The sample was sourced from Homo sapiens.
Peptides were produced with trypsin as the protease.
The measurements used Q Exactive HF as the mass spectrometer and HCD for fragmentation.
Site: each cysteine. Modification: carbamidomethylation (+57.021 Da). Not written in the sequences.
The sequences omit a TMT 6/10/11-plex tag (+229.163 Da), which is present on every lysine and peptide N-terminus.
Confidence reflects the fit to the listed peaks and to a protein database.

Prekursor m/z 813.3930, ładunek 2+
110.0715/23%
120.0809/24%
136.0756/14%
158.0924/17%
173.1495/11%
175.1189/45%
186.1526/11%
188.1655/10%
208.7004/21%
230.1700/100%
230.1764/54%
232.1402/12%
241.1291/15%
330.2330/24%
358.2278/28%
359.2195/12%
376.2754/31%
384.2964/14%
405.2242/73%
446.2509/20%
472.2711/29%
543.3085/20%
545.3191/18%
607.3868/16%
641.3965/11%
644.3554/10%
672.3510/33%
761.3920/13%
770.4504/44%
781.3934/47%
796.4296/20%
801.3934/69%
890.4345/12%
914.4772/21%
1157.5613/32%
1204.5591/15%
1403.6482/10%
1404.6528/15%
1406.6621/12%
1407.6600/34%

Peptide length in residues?
It contains 11 residues.

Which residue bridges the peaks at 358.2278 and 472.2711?
The difference is 114.0433, which corresponds to asparagine (N), residue mass 114.0429.

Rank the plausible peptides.
#1 QNAEELQDFM(+15.99)R, probability 0.99

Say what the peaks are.
120.0809 F immonium, 158.0924 y1-NH3, 175.1189 y1, 230.1700 intact tag, 330.2330 a1, 358.2278 b1, 405.2242 y3-CH4SO, 472.2711 b2, 543.3085 b3, 644.3554 a4, 672.3510 b4, 761.3920 y6-CH4SO, 781.3934 precursor-CH4SO++, 801.3934 b5, 890.4345 y7-CH4SO, 914.4772 b6, 1157.5613 b8, 1204.5591 y10-CH4SO

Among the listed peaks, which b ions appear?
b1, b2, b3, b4, b5, b6 and b8.